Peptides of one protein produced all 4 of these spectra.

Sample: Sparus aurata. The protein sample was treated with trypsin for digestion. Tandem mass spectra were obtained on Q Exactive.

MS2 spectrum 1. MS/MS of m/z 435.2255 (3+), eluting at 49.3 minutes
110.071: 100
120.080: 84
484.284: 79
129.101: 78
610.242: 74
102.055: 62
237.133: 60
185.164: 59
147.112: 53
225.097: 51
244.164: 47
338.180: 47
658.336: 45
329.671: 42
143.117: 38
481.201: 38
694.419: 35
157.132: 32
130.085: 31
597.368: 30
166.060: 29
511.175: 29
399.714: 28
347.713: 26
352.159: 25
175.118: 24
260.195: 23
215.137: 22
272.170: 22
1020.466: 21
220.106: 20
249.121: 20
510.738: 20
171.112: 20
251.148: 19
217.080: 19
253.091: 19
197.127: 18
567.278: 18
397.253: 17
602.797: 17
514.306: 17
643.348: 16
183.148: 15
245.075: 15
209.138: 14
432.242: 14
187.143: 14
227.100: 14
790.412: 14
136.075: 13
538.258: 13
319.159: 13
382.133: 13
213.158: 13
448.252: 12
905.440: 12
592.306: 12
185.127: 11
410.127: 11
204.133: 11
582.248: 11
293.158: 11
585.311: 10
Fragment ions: y1 175.12 | y2 272.17 | y4 514.31 | y5 643.35 | y6 790.41 | y7 905.44 | y8 1020.47 | y8 2+ 510.74 | y9 2+ 567.28 | y10 2+ 602.80 | b2 171.11 | a2 143.12 | immonium E 102.06 | immonium F 120.08
Best hit: VALDDFENKPR
Posterior probability: 99%
Probable second peptide in the scan: VHDEEPLSHLK (3+), giving y1 147.11 | b2 237.13 | y2 260.20 | b3 352.16 | y3 397.25 | b4 481.20 | y4 484.28 | y5 597.37 | b5 610.24 | y6 694.42

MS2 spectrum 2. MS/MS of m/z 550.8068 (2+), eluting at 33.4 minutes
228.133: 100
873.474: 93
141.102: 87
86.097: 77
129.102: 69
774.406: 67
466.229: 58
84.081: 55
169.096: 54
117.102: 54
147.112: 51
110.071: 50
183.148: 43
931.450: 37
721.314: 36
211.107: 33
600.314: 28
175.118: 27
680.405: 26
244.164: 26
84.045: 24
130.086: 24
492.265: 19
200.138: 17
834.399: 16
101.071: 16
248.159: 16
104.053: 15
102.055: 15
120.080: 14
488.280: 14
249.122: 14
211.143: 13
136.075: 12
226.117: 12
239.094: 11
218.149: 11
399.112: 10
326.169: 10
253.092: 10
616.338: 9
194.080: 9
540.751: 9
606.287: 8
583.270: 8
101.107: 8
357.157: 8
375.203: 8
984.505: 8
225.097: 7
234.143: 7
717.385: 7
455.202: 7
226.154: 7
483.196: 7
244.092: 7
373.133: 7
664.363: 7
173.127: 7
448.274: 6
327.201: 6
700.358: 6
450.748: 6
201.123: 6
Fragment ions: y1 175.12 | y4 488.28 | y5 616.34 | y6 717.39 | y7 774.41 | y8 873.47 | b2 228.13 | b3 327.20 | y6-NH3 700.36 | y9-NH3 984.51 | y9-H2O 2+ 492.27 | b2-NH3 211.11 | a2 200.14 | immonium E-H2O 84.05 | immonium L/I 86.10 | immonium Q 101.07 | immonium E 102.06
Best hit: VQVGTQAIER
Posterior probability: 99%

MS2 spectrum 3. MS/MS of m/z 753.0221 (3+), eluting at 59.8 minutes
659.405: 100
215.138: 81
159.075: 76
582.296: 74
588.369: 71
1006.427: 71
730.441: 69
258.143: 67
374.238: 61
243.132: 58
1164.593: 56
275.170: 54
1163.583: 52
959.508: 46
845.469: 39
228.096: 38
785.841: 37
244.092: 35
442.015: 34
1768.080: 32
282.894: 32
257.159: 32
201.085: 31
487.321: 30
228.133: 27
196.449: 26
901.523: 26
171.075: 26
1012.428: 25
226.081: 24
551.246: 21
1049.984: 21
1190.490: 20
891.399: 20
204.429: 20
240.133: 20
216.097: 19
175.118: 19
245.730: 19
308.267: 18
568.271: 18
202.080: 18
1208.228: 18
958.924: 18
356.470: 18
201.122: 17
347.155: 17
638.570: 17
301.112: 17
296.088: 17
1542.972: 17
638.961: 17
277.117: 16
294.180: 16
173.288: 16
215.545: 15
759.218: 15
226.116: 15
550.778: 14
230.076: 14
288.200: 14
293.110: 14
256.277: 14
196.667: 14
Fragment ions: y2 275.17 | y3 374.24 | y4 487.32 | y5 588.37 | y6 659.41 | y7 730.44 | y8 845.47 | y9 959.51 | y19 2+ 1049.98 | b2 159.08 | b4 347.16 | b9 891.40 | b10 1006.43 | y2-H2O 257.16 | y2-NH3 258.14 | b3-H2O 228.10 | NDA internal 301.11
Best hit: SASTGTKEEDYENDAATIVQK
Posterior probability: 99%

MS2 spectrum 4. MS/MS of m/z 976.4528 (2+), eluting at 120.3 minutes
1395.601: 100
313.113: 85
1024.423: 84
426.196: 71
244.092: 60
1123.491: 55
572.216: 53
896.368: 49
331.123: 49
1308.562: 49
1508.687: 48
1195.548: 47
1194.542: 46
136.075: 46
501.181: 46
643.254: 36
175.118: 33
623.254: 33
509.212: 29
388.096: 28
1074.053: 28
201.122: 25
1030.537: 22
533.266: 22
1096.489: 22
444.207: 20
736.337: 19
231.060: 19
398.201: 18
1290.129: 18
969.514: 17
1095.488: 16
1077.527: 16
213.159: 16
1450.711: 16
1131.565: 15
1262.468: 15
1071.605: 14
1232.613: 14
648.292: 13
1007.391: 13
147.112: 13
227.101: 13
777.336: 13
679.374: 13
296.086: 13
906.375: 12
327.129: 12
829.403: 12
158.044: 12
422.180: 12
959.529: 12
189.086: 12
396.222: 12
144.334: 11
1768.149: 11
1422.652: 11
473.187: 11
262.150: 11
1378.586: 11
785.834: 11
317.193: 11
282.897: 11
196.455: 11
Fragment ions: y1 175.12 | y2 262.15 | y3 422.18 | y4 509.21 | y5 623.25 | y6 736.34 | y7 896.37 | y8 1024.42 | y9 1123.49 | y11 1308.56 | y12 1395.60 | y13 1508.69 | b2 244.09 | b3 331.12 | b4 444.21 | b8 829.40 | y8-NH3 1007.39 | y12-NH3 1378.59 | b3-H2O 313.11 | b4-H2O 426.20 | SL internal 201.12
Best hit: DQSLLSNAVQC[Carbamidomethyl]LNSC[Carbamidomethyl]SR
Posterior probability: 99%

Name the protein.
Ubiquitin protein ligase E3 component n-recognin 4 (UBR4, A0A671TLH6).